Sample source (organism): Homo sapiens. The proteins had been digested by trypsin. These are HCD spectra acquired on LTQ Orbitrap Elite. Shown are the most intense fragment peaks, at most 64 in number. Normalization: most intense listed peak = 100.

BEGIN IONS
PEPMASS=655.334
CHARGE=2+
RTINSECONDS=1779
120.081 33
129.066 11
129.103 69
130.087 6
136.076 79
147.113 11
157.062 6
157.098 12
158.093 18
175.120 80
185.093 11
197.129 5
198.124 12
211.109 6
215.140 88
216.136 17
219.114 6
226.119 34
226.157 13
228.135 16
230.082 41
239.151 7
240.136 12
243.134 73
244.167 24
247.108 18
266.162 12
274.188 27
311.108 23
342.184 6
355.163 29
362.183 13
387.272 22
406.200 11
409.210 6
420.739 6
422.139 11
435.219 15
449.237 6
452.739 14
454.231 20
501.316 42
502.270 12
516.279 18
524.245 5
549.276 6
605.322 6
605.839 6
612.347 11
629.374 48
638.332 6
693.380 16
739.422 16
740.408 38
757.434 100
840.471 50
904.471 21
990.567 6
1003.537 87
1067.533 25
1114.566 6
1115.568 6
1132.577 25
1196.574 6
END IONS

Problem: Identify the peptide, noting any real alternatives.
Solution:
1. IEYM[Oxidation]QQNLVR 0.99

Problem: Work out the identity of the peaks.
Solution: Imm-Y = 136.08, y1-NH3 = 158.09, y1 = 175.12, a2 = 215.14, NL internal = 228.14, b2 = 243.13, y2 = 274.19, YM[Oxidation] internal = 311.11, y3 = 387.27, b3 = 406.20, y7-CH4SO²⁺ = 420.74, y7²⁺ = 452.74, y4 = 501.32, y5-NH3 = 612.35, y5 = 629.37, y6-NH3 = 740.41, y6 = 757.43, y7-CH4SO = 840.47, y7 = 904.47, y8-CH4SO = 1003.54, y8 = 1067.53, y9-CH4SO = 1132.58, y9 = 1196.57

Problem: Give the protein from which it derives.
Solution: Box C/D snoRNA protein 1 (ZNHIT6, Q9NWK9), residues 407 to 416.

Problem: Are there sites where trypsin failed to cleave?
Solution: There are none.

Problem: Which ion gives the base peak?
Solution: You are looking at y6 at m/z 757.434, which corresponds to the last 6 residues (QQNLVR), charge 1+.

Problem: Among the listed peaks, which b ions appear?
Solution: b2 and b3.